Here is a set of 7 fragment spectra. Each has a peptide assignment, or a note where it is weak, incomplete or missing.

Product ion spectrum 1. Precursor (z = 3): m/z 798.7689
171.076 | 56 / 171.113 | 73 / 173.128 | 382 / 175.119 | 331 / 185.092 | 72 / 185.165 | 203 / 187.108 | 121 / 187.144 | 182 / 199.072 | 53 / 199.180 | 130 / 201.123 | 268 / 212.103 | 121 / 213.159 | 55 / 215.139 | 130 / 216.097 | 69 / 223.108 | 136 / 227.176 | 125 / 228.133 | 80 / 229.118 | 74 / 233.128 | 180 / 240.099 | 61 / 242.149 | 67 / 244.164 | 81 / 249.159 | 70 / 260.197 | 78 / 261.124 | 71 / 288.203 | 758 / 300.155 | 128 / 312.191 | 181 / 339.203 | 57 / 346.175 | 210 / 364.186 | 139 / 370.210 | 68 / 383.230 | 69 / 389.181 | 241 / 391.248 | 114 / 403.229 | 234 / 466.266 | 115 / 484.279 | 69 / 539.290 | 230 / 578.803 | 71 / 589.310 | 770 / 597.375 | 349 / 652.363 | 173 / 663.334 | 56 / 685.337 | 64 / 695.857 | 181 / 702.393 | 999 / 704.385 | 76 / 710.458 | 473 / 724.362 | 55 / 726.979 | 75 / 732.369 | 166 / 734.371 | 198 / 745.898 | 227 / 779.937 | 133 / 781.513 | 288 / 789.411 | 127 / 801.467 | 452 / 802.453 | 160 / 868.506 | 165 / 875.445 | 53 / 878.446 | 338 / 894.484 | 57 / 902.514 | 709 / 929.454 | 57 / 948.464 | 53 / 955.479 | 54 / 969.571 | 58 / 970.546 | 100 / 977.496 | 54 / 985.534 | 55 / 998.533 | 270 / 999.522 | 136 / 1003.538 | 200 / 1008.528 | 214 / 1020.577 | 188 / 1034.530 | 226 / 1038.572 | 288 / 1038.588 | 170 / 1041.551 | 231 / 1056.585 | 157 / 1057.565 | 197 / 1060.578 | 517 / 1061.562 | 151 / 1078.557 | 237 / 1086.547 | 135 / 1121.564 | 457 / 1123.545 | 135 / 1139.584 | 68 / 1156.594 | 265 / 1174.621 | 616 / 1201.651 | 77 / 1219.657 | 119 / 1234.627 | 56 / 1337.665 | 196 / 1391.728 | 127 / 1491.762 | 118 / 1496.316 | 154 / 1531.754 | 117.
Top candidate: KVQQILASTSYNGTTVIWDLR via the M+1 peak
Estimated probability: 0.99
Share of listed intensity explained: 52%
Ion assignments: 175.119: y1, 288.203: y2, 403.229: y3, 589.310: y4, 702.393: y5, 801.467: y6, 902.514: y7, 1003.538: y8, 1060.578: y9, 1174.621: y10, 1337.665: y11, 484.279: b4, 597.375: b5, 710.458: b6, 391.248: b7²⁺, 969.571: b9, 1056.585: b10, 1219.657: b11, 695.857: b13²⁺, 1491.762: b14, 985.534: y8-H2O, 1156.594: y10-H2O, 578.803: y10-H2O²⁺, 339.203: b3-NH3, 1038.588: b10-H2O, 1201.651: b11-H2O, 894.484: b17-NH3²⁺, 173.128: internal TV-CO, 185.165: internal VI-CO, 199.180: internal IL-CO, 201.123: internal TV, 213.159: internal VI, 227.176: internal IL, 228.133: internal VQ, 229.118: internal DL, 242.149: internal QI, 370.210: internal QQI

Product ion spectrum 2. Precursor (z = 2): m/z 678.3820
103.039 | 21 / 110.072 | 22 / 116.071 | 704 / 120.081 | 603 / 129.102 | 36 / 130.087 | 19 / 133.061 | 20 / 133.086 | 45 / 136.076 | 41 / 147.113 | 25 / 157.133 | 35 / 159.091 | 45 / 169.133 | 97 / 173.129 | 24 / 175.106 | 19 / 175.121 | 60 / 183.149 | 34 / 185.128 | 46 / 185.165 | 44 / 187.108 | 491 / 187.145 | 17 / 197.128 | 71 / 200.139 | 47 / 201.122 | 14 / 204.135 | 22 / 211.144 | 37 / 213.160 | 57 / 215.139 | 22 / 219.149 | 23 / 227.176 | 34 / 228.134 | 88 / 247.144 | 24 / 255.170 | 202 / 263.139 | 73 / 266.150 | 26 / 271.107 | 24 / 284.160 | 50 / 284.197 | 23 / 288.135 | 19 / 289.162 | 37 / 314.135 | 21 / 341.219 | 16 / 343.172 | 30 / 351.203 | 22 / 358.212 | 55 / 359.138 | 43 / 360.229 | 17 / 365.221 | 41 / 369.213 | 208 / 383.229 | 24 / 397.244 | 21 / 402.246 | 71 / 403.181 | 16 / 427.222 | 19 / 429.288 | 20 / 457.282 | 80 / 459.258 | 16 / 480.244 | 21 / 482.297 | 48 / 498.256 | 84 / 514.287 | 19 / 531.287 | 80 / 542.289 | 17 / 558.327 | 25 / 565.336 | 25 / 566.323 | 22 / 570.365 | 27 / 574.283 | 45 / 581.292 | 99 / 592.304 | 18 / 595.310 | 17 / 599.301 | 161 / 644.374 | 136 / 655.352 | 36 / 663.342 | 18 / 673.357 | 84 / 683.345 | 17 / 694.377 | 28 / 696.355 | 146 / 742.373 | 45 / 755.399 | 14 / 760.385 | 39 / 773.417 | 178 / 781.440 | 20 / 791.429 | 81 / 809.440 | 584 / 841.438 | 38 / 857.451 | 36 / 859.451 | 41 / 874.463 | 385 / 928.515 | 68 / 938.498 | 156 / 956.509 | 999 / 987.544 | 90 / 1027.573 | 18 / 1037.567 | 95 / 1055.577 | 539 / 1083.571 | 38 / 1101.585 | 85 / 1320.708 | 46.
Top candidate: [Formyl]-IINLTELELNR
Estimated probability: 0.85
Share of listed intensity explained: 20%
Ion assignments: 175.121: y1, 289.162: y2, 402.246: y3, 531.287: y4, 644.374: y5, 773.417: y6, 874.463: y7, 987.544: y8, 1101.585: y9, 255.170: b2, 369.213: b3, 482.297: b4, 755.399: y6-H2O, 1083.571: y9-H2O, 542.289: y9-H2O²⁺, 351.203: b3-H2O, 565.336: b5-H2O, 566.323: b5-NH3, 694.377: b6-H2O, 227.176: a2, 341.219: a3

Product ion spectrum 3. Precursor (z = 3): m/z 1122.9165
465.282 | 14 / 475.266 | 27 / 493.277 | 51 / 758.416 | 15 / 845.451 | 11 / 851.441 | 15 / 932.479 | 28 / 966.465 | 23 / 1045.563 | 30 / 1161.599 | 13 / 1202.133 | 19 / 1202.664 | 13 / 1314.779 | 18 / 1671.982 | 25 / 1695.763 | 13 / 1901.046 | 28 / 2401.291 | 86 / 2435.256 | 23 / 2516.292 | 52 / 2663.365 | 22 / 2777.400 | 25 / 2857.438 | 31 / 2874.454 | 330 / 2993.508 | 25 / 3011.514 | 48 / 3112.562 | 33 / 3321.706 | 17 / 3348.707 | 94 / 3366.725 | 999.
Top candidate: IITHPNFNGNTLDNDIM[Carbamidomethyl]LIKLSSPATLNSR
Estimated probability: 0.10
Lower-ranked matches: IITHPNFNGNTLDNDIMLIK[Carbamidomethyl]LSSPATLNSR (0.10); IITHPNFNGNTLD[Carbamidomethyl]NDIMLIKLSSPATLNSR (0.10); IITHPNFNGNTLDND[Carbamidomethyl]IMLIKLSSPATLNSR (0.10)
The site of the modification is ambiguous.
Ion assignments (best match): 758.416: y7, 845.451: y8, 932.479: y9, 1045.563: y10, 465.282: b4, 1161.599: b20²⁺, 2435.256: b21

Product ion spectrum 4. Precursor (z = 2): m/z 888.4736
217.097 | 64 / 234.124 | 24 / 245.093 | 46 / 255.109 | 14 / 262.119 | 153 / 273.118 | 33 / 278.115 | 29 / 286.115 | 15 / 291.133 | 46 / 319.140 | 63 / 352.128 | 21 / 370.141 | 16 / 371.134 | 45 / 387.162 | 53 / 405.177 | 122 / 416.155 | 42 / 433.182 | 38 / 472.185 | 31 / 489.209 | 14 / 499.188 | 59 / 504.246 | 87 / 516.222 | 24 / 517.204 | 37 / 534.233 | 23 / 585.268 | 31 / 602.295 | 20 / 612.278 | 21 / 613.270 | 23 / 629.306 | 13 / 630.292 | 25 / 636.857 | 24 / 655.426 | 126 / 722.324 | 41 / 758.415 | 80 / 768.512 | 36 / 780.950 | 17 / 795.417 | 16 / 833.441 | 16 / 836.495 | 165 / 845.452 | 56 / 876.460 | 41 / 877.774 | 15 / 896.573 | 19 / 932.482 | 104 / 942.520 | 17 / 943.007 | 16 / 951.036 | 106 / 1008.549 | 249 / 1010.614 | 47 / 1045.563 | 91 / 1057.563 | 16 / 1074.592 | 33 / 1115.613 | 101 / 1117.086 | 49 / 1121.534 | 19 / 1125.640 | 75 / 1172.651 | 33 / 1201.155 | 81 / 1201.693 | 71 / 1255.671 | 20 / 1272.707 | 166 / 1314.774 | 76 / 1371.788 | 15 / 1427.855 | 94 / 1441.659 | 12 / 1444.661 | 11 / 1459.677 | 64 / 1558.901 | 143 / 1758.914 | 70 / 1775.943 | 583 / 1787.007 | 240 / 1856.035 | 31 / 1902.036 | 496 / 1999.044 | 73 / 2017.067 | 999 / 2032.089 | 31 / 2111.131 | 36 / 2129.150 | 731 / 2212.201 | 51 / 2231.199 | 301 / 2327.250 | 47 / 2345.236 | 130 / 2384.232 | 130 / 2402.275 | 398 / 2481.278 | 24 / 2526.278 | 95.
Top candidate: [Formyl]-VYNVFDNQLPAALKR
Estimated probability: 0.35
Ion assignments: 655.426: y6, 768.512: y7, 896.573: y8, 1010.614: y9, 1125.640: y10, 1272.707: y11, 636.857: y11²⁺, 1371.788: y12, 291.133: b2, 405.177: b3, 504.246: b4, 1121.534: b9, 1255.671: y11-NH3, 1775.943: precursor

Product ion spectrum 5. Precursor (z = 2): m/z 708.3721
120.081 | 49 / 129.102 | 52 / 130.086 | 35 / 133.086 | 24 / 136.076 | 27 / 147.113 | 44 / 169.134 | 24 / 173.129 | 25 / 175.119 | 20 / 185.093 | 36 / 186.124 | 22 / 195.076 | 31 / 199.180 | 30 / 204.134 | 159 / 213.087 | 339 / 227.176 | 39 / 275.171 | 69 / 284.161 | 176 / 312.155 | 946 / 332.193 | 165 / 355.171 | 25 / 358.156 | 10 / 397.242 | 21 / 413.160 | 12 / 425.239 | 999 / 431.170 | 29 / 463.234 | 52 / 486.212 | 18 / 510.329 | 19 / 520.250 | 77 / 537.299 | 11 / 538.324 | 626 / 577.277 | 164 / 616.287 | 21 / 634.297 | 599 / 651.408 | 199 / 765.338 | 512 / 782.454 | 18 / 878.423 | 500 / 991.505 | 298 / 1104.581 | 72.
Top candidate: [Formyl]-SPVLLLMGGGMGAGK
Estimated probability: 0.90
Share of listed intensity explained: 96%
Ion assignments: 147.113: y1, 204.134: y2, 275.171: y3, 332.193: y4, 463.234: y5, 520.250: y6, 577.277: y7, 634.297: y8, 765.338: y9, 878.423: y10, 991.505: y11, 1104.581: y12, 213.087: b2, 312.155: b3, 425.239: b4, 538.324: b5, 651.408: b6, 782.454: b7, 129.102: y1-H2O, 130.086: y1-NH3, 186.124: y2-H2O, 195.076: b2-H2O, 185.093: a2, 284.161: a3, 397.242: a4, 510.329: a5, 199.180: internal LL-CO, 227.176: internal LL

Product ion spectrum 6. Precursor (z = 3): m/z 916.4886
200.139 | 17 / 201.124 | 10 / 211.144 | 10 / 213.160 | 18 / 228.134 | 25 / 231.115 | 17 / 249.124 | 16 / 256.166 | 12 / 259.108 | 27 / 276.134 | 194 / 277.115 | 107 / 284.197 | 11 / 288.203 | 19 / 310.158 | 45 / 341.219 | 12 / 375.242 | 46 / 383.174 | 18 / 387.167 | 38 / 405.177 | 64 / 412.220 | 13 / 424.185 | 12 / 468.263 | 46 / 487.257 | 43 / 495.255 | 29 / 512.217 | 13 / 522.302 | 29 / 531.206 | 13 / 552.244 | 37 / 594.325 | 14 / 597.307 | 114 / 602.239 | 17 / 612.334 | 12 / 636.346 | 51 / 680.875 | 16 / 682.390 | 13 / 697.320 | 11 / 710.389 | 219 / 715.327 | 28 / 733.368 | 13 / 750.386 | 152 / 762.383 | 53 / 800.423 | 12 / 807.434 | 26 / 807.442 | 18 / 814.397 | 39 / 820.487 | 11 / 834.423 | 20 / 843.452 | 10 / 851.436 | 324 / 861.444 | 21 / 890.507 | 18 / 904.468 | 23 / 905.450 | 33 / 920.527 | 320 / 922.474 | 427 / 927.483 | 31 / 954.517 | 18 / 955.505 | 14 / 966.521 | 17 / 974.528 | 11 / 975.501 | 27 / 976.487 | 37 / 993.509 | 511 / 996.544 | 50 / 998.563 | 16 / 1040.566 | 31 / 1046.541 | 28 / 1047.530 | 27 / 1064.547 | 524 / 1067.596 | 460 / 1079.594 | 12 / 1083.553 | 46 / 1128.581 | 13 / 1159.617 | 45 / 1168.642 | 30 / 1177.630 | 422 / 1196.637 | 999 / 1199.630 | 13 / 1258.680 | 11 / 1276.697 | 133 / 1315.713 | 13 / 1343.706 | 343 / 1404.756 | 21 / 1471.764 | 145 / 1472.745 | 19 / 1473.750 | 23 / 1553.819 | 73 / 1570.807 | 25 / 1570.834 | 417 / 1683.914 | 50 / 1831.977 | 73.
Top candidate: none found

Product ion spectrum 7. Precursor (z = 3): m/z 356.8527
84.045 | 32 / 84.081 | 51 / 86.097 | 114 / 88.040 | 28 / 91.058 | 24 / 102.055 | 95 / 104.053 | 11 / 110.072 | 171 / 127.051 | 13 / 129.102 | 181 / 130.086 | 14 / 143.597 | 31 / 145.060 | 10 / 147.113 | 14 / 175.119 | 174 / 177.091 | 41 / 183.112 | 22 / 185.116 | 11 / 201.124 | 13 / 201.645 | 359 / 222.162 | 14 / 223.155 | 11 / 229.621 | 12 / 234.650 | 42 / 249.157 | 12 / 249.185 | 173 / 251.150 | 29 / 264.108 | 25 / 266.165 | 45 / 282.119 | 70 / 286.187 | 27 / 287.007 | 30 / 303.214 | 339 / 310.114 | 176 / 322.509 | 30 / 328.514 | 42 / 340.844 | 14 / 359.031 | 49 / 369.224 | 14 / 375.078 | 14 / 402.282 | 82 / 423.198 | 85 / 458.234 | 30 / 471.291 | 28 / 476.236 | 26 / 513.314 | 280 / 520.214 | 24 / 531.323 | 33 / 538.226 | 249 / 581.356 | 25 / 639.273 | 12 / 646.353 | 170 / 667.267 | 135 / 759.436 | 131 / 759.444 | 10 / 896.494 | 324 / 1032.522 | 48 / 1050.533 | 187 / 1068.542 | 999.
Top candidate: [Formyl]-GSHLDEVKR
Estimated probability: 0.80
Lower-ranked matches: GS[Formyl]HLDEVKR (0.05)
The site of the modification is ambiguous.
Ion assignments (best match): 175.119: y1, 303.214: y2, 402.282: y3, 201.645: y3²⁺, 531.323: y4, 266.165: y4²⁺, 646.353: y5, 759.436: y6, 896.494: y7, 328.514: y8³⁺, 310.114: b3, 423.198: b4, 538.226: b5, 667.267: b6, 286.187: y2-NH3, 143.597: y2-NH3²⁺, 513.314: y4-H2O, 520.214: b5-H2O, 145.060: a2, 282.119: a3, 639.273: a6, 1068.542: precursor, 223.155: internal HL-CO, 251.150: internal HL, 84.045: imm. E-H2O, 84.081: imm. K-NH3, 86.097: imm. L/I, 88.040: imm. D, 102.055: imm. E, 110.072: imm. H

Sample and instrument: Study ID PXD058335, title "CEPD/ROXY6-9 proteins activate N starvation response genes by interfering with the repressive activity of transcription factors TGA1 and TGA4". Biological source: Arabidopsis thaliana. Proximity labeling (TurboID) was used to identify proteins near the glutaredoxin-like protein ROXY9/CEPD in Arabidopsis roots, to understand how CEPDs activate nitrogen starvation response genes through TGA1/TGA4 transcription factors. Roots from UBQ10:HA2-TurboID-ROXY9 lines (cepd quadruple mutant background) and a UBQ10:HA2-TurboID control line, grown under full-nutrition or full-to-low nitrogen transfer regimes, were biotin-labeled in 4 independent experiments. Enzyme: trypsin. MS used: Q Exactive HF. Fragments with a clear isotope pattern were recalculated as singly charged ions.